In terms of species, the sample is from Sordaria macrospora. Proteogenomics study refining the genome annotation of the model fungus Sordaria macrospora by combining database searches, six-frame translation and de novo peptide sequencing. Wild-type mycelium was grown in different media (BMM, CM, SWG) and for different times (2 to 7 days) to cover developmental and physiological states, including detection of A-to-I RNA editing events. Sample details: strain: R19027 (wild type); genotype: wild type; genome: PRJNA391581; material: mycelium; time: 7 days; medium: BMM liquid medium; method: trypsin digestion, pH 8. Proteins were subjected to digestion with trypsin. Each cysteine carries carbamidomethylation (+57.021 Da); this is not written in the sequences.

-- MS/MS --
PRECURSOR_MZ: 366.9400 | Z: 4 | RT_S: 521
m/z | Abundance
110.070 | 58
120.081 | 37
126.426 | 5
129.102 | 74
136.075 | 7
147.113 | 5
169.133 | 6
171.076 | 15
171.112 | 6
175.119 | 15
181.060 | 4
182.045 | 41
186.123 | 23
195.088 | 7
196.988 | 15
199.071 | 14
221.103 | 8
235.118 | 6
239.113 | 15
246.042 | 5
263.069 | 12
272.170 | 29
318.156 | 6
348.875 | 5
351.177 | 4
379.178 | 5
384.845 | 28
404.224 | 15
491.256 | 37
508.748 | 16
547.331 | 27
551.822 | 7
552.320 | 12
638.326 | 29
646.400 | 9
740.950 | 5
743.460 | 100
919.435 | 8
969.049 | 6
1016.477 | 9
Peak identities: 175.119 (y1), 404.224 (y4), 491.256 (y5), 638.326 (y6), 919.435 (y9), 508.748 (y10++), 110.070 (immonium H), 120.081 (immonium F)
Interpretation: LPTHPSGHFSGTAR (90%)
PTMs: none
Chemical formula: C64H97N21O19
Intensity explained: 29%
Cleavages seen: 6 of 13
Precursor neutral mass: 1463.731 Da